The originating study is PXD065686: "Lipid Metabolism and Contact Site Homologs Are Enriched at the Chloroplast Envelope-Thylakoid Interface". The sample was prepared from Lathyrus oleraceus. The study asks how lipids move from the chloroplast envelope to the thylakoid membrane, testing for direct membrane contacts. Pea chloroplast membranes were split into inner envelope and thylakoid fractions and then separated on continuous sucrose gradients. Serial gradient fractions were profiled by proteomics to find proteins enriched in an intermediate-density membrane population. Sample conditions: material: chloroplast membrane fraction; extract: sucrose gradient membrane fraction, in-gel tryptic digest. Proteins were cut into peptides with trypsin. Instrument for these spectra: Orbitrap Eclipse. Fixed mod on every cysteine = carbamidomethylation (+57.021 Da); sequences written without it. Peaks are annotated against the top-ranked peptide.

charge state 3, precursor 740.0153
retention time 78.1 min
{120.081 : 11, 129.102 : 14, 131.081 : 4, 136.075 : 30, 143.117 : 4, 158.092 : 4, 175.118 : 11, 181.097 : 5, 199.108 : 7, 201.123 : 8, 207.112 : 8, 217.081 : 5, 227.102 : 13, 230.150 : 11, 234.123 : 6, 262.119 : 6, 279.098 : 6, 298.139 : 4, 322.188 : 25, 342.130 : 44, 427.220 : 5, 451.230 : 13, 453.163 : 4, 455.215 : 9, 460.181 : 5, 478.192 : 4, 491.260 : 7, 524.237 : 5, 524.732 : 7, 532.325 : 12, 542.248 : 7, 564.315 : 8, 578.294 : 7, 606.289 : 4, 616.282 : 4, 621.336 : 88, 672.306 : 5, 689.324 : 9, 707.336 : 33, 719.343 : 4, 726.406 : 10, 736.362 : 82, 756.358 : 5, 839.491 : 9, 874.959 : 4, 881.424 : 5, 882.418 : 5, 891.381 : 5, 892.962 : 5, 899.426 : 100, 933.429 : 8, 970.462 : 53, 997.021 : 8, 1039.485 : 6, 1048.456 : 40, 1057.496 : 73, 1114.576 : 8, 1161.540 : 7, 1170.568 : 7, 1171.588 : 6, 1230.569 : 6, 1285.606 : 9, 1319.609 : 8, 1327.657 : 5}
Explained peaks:
imm F 120.081
imm Y 136.075
y1-NH3 158.092
y1 175.118
int. EP-CO 199.108
int. LS 201.123
int. SE 217.081
int. EP 227.102
b2 230.150
int. NF-CO 234.123
int. NF 262.119
int. YD 279.098
y2 322.188
int. PED 342.130
y3 451.230
int. PEDL 455.215
int. NFSE 478.192
b4 491.260
b9++ 524.732
int. PEDLS 542.248
y4 564.315
b5 578.294
b11-NH3++ 616.282
y5 621.336
b6-H2O 689.324
b6 707.336
y6 736.362
y13++ 756.358
y7 899.426
b8 933.429
y8 970.462
y9-H2O 1039.485
b9 1048.456
y9 1057.496
b10 1161.540
y10 1170.568
b11-H2O 1230.569
y11 1285.606
b12 1319.609
Peptide: TKNFSEPEDLSAYDGLEFR
Confidence: near certain
Other contenders: none
Modifications: none; Monoisotopic mass: 2217.0226 Da; Cleavages seen: 15 of 18; Observed mass: 2217.024 Da